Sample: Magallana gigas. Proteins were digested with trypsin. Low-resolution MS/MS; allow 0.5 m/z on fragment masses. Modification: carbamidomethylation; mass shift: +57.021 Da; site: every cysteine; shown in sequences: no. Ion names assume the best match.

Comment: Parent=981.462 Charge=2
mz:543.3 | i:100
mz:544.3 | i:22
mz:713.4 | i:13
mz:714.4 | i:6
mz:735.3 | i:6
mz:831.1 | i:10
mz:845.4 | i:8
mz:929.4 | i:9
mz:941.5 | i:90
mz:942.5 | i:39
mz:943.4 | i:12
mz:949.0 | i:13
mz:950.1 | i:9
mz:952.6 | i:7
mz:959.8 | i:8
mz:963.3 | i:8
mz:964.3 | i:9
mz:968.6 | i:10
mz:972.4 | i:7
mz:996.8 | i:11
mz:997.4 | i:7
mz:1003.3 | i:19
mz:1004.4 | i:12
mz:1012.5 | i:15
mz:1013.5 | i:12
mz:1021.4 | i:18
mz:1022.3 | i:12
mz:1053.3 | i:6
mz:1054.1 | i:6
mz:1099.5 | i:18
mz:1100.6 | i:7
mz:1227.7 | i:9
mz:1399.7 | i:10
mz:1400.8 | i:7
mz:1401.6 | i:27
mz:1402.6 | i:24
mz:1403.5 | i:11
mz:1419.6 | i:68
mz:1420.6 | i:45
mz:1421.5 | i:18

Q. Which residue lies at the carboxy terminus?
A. Lysine, i.e. K.

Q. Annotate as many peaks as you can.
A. 543.3 y5; 713.4 y7 +GI; 941.5 y9 +PM; 1012.5 y10 +A; 1099.5 y11 +S; 1227.7 y12 +Q; 1399.7 y14 +GD; 831.1 y16++ +TC; 735.3 b7; 1021.4 b10 +QSA; 1419.6 b14; 845.4 b8-H2O; 1003.3 b10-H2O; 1401.6 b14-H2O; 972.4 precursor-H2O++; 544.3 y5 iso1; 714.4 y7 iso1; 942.5 y9 iso1; 1013.5 y10 iso1; 1022.3 b10 iso1; 1100.6 y11 iso1; 1400.8 y14 iso1; 1420.6 b14 iso1

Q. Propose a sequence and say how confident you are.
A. GPFTCGDQSAPMGIPAEVK
Match confidence: 99%
Other contenders: none close

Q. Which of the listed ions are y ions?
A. y5, y7, y9, y10, y11, y12, y14 and y16.

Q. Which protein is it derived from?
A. Transmembrane 9 superfamily member (CGI_10008014, K1P7L5), residues 234 to 252; it is shared, with other genes numbering 1.